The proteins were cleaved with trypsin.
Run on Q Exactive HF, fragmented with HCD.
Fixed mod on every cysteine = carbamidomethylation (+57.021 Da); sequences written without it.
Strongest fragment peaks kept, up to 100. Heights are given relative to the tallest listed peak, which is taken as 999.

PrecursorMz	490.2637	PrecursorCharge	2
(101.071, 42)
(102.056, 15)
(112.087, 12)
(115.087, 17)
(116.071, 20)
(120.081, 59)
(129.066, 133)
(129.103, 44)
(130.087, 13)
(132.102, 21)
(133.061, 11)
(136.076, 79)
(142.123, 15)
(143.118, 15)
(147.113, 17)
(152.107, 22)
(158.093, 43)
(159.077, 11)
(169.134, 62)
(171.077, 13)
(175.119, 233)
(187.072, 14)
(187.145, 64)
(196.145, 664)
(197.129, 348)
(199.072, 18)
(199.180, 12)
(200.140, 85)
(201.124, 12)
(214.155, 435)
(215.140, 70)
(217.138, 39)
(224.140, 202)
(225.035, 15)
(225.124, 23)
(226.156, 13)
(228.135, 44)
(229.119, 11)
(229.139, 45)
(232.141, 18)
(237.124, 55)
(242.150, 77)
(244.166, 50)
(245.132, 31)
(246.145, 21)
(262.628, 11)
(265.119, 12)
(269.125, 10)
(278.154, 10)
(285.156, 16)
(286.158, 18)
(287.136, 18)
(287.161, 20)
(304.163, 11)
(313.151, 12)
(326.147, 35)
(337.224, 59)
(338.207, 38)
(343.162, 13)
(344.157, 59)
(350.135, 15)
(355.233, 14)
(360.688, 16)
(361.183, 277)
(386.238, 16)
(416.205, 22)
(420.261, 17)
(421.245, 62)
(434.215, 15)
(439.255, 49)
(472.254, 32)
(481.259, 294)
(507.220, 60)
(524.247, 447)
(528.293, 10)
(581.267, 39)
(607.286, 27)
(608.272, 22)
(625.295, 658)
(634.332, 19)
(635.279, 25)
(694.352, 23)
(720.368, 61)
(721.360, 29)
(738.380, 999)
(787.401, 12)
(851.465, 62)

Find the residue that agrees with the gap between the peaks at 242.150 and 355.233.
The separation is 113.083, consistent with leucine or isoleucine (L/I) at residue mass 113.084.

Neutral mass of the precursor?
That works out to 978.513 Da: (m/z − 1.00728) × 2.

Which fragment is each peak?
175.119 y1 +R | 304.163 y2 +E | 361.183 y3 +G | 524.247 y4 +Y | 262.628 y4++ | 625.295 y5 +T | 313.151 y5++ | 738.380 y6 +L | 851.465 y7 +I | 242.150 b2 +QI | 355.233 b3 +L | 158.093 y1-NH3 | 287.136 y2-NH3 | 344.157 y3-NH3 | 507.220 y4-NH3 | 607.286 y5-H2O | 608.272 y5-NH3 | 720.368 y6-H2O | 721.360 y6-NH3 | 360.688 y6-H2O++ | 224.140 b2-H2O | 225.124 b2-NH3 | 337.224 b3-H2O | 338.207 b3-NH3 | 439.255 b4-NH3 | 787.401 b7-H2O | 101.071 a1 | 214.155 a2 | 481.259 precursor-H2O++ | 159.077 GE-CO internal | 187.072 GE internal | 187.145 LT-CO internal | 197.129 LT-H2O internal | 215.140 LT internal | 237.124 TY-CO internal | 265.119 TY internal | 350.135 YGE internal | 102.056 immonium E | 112.087 immonium R-NH3 | 136.076 immonium Y

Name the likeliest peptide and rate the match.
QILTYGER
Confidence in the match: 99%

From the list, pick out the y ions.
y1, y2, y3, y4, y5, y6 and y7.